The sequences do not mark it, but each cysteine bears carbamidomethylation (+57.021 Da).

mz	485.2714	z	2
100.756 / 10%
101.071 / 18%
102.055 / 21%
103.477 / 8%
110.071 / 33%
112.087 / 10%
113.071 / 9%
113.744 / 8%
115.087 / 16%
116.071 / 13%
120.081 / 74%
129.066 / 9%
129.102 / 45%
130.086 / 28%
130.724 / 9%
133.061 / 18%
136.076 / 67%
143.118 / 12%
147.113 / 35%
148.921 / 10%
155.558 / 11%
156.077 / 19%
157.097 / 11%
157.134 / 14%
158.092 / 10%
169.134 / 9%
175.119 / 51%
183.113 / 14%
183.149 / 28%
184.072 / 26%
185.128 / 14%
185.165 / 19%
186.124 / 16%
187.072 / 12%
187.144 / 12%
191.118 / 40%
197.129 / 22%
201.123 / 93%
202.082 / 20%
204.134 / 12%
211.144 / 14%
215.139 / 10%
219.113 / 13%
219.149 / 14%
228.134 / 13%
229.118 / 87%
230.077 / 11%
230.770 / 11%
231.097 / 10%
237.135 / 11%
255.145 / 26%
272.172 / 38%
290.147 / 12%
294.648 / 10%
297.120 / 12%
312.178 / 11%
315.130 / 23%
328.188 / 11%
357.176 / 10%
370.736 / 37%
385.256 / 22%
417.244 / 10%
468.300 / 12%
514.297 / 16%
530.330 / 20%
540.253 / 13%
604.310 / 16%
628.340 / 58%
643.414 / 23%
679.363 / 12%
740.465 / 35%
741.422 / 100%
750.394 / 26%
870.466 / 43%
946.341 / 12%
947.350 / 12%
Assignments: y1 175.119; y2 272.172; y3 385.256; y4 514.297; y5 628.340; y6 741.422; y7 870.466; b2 229.118; y1-NH3 158.092; y2-NH3 255.145; a2 201.123; internal-ELN 357.176; immonium E 102.055; immonium R-NH3 112.087
Sequence: VELNELPR (prob. 0.99)
Theoretical neutral mass: 968.5291 Da
Share of listed intensity explained: 34%
Protein match: Phthioceranic/hydroxyphthioceranic acid synthase (pks2, P9WQE9)
Taxon: Mycobacterium tuberculosis
Precursor neutral mass: 968.528 Da
Probably mixed in: NDPLLNVGK (2+, m/z 485.27): y1 147.113; y2 204.134; b2 230.077; y4 417.244; y5 530.330; y6 643.414; y7 740.465

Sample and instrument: The study's record names Homo sapiens and Mycobacterium tuberculosis H37Rv. Conditions of this sample: material: exhaled breath condensate; extract: total protein, trypsin digest. Digestion: trypsin. Measurements were performed with Q Exactive HF-X as the instrument.